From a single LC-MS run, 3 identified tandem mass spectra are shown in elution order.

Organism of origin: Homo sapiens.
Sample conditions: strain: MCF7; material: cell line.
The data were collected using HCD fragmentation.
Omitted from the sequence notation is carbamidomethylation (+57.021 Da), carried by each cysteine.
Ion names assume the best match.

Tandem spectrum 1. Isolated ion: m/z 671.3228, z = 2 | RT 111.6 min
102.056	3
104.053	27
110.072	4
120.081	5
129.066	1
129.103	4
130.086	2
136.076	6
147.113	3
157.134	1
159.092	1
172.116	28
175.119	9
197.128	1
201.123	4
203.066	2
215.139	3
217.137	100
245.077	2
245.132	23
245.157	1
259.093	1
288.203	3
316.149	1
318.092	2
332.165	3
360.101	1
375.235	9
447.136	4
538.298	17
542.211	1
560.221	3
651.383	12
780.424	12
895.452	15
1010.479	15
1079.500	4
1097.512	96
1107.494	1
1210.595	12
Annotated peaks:
- immonium E, 102.056
- immonium M, 104.053
- immonium Y, 136.076
- y(1), 175.119
- int(LS), 201.123
- int(SD), 203.066
- a(2), 217.137
- int(DE), 245.077
- b(2), 245.132
- y(2), 288.203
- int(LSD), 316.149
- int(SDD), 318.092
- b(3), 332.165
- int(DDE), 360.101
- y(3), 375.235
- int(SDDE), 447.136
- y(4), 538.298
- y(5), 651.383
- y(6), 780.424
- y(7), 895.452
- y(8), 1010.479
- y(9)-H2O, 1079.500
- y(9), 1097.512
- y(10), 1210.595
Hits:
  MLSDDEIYSLR [confident, 99%]
Mods: none | Molecular formula: C57H92N14O21S | Calculated mass: 1340.6282 Da | Protein match: Kinetochore-associated protein 1 (KNTC1, P50748) | Position in protein: 888-898

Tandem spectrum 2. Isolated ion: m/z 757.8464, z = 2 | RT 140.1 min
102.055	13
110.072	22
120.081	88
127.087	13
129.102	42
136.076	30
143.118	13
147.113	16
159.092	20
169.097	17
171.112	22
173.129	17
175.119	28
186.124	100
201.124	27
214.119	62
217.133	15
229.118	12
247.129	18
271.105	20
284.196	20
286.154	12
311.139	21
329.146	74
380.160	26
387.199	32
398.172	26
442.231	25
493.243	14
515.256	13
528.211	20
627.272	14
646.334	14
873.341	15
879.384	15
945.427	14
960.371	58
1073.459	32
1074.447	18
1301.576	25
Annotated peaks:
- immonium E, 102.055
- immonium H, 110.072
- int(LS-CO), 173.129
- a(2), 186.124
- int(LS), 201.124
- b(2), 214.119
- int(DL), 229.118
- y(2), 271.105
- b(3)-H2O, 311.139
- b(3), 329.146
- b(4), 442.231
- y(4), 528.211
- y(5), 627.272
- y(7), 873.341
- y(8), 960.371
- y(9), 1073.459
- y(11), 1301.576
Hits:
  NVDLLSDMVQEHD [confident, 99%]
Mods: none | Molecular formula: C62H99N17O25S | Calculated mass: 1513.6719 Da | Protein match: Nucleosome assembly protein 1-like 1 (NAP1L1, P55209) | Position in protein: 177-189

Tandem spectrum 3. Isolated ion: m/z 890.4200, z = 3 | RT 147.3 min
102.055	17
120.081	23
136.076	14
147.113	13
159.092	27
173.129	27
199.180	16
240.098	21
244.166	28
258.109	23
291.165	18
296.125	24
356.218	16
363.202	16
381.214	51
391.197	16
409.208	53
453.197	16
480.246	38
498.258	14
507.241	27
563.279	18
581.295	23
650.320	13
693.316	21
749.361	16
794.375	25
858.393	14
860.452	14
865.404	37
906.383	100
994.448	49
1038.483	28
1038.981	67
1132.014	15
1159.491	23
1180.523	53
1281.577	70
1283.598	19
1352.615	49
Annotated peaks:
- immonium E, 102.055
- y(1), 147.113
- immonium W, 159.092
- y(3), 291.165
- y(5), 507.241
- b(12)-H2O^2, 650.320
- y(6), 693.316
- y(7), 794.375
- y(8), 865.404
- y(9), 994.448
- y(10), 1180.523
- y(11), 1281.577
- y(12), 1352.615
Hits:
  NSMSLTTREPSLATWEATWSEGSK [fairly confident, 90%]
Mods: none | Molecular formula: C114H177N31O41S | Calculated mass: 2668.2439 Da | Protein match: LIM domain only protein 7 (LMO7, Q8WWI1) | Position in protein: 1285-1308